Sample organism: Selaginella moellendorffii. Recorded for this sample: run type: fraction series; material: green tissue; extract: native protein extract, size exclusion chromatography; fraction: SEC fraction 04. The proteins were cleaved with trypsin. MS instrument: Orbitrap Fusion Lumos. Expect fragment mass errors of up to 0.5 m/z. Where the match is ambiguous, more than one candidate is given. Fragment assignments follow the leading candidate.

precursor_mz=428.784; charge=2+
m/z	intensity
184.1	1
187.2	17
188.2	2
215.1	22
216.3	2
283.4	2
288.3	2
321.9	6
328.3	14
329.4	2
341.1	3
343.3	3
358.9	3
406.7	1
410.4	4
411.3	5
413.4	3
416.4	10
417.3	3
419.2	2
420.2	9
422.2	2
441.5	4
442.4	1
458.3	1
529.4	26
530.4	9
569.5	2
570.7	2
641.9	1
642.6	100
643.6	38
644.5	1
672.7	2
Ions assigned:
y2: 288.3
y3: 416.4
y4: 529.4
y5: 642.6
y5 2+: 321.9
b2: 215.1
b3: 328.3
b4: 441.5
a2: 187.2
a4: 413.4
prec-H2O 2+: 420.2
y3 isotope: 417.3
b4 isotope: 442.4
y4 isotope: 530.4
y5 isotope: 643.6
Candidate sequences:
- TLLIQLR | highly likely
Modified residues: none
Formula: C39H73N11O10
Calculated monoisotopic mass: 855.5542 Da
Intensity explained: 86%
Observed mass: 855.553 Da